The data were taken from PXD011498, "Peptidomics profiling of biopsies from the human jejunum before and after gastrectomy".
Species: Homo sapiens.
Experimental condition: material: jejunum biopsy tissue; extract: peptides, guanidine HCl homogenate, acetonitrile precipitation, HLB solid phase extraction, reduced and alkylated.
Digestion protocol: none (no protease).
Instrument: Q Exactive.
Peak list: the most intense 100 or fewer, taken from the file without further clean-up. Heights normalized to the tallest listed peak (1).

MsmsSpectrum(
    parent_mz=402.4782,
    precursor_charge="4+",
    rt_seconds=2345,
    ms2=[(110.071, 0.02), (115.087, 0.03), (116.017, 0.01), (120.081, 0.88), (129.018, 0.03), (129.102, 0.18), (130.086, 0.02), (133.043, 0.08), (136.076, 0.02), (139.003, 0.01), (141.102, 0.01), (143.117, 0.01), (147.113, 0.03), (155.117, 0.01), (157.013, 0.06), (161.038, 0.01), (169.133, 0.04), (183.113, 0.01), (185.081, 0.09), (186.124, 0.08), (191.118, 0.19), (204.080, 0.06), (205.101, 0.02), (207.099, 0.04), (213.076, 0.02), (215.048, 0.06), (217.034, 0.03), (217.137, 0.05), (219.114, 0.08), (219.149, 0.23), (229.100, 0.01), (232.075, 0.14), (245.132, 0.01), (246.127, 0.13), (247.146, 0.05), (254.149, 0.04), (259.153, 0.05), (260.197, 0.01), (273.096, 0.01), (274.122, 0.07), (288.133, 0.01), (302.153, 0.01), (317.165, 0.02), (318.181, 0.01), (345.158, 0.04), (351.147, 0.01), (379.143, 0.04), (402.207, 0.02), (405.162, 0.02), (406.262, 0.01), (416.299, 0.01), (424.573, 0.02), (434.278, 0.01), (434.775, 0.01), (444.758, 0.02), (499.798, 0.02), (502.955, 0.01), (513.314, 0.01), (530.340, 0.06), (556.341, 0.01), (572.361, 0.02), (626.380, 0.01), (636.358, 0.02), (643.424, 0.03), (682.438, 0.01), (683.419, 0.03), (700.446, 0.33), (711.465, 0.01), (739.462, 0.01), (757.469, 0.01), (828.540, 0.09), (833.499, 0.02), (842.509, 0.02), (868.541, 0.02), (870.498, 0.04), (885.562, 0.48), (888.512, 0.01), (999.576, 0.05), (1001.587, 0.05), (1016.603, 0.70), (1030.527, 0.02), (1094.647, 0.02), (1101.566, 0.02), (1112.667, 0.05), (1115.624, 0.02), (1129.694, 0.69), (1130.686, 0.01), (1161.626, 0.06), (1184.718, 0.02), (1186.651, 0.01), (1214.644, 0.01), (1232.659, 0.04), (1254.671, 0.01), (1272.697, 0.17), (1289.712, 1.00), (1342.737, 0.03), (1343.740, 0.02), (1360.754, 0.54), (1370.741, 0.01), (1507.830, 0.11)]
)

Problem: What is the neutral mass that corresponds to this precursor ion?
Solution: A neutral mass of 1605.884 Da follows from (m/z − 1.00728) × 4.

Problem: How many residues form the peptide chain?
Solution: The peptide has 14 residues.

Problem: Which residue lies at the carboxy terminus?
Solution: Lysine, i.e. K.

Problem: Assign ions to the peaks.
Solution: 147.113 [y1+], 260.197 [y2+], 416.299 [y3+], 530.340 [y4+], 643.424 [y5+], 700.446 [y6+], 828.540 [y7+], 885.562 [y8+], 1016.603 [y9+], 1129.694 [y10+], 1289.712 [y11+], 1360.754 [y12+], 1507.830 [y13+], 247.146 [b2+], 318.181 [b3+], 129.102 [y1-H2O+], 130.086 [y1-NH3+], 513.314 [y4-NH3+], 683.419 [y6-NH3+], 406.262 [y7-NH3++], 868.541 [y8-NH3+], 434.775 [y8-NH3++], 999.576 [y9-NH3+], 1112.667 [y10-NH3+], 1272.697 [y11-NH3+], 219.149 [a2+], 186.124 [int. GK], 191.118 [int. FA-CO], 204.080 [int. AC[Carbamidomethyl]-CO], 217.137 [int. LM-CO], 219.114 [int. FA], 232.075 [int. AC[Carbamidomethyl]], 245.132 [int. LM], 246.127 [int. C[Carbamidomethyl]L-CO], 274.122 [int. C[Carbamidomethyl]L], 302.153 [int. LMG], 317.165 [int. MGK], 345.158 [int. AC[Carbamidomethyl]L], 379.143 [int. FAC[Carbamidomethyl]], 405.162 [int. C[Carbamidomethyl]LM], 120.081 [imm F], 133.043 [imm C(cam)]

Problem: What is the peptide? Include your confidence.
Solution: VFAC[Carbamidomethyl]LMGKGLNRIK (confident, 99%)

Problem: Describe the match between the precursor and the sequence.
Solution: The error is -0.6 ppm relative to the theoretical m/z of 402.4785.

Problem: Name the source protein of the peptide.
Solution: Plastin-1 (PLS1, Q14651), residues 616 to 629.

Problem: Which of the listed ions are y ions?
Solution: y1, y2, y3, y4, y5, y6, y7, y8, y9, y10, y11, y12 and y13.